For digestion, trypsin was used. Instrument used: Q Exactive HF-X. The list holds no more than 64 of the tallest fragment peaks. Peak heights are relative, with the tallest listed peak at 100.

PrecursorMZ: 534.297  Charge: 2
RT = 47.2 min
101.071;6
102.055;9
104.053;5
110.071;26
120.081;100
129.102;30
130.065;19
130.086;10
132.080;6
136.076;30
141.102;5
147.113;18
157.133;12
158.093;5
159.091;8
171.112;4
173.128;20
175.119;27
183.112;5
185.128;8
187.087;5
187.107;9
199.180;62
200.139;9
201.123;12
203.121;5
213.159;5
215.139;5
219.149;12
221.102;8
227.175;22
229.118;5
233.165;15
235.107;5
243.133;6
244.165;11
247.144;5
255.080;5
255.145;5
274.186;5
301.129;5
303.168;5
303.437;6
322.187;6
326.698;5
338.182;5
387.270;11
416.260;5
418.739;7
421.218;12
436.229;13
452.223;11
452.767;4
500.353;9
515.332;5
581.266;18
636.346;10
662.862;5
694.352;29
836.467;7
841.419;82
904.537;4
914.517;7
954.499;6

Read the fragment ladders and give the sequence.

Precursor (2+) at m/z 534.297: neutral mass 1066.579 Da.

y series, read from the C-terminus, starting from water plus a proton (19.018):
y1 175.119: +156.101 = R
y2 338.182: +163.063 = Y
y3 452.223: +114.041 = N
y4 581.266: +129.043 = E
y5 694.352: +113.086 = L/I
y6 841.419: +147.067 = F
y7 954.499: +113.080 = L/I
Final y -> MH+: 113.09 = L/I

LIFLENYR is the matched peptide, and its calculated mass is 1066.581 Da. Telling L from I takes more than these masses.

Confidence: 99%
Labelled peaks: y1 175.119, y2 338.182, y3 452.223, y4 581.266, y5 694.352, y6 841.419, y6^2+ 421.218, y7 954.499, b2 227.175, y1-17 158.093, a2 199.180, int(LE-28) 215.139, int(LE) 243.133, imm(E) 102.055, imm(F) 120.081, imm(Y) 136.076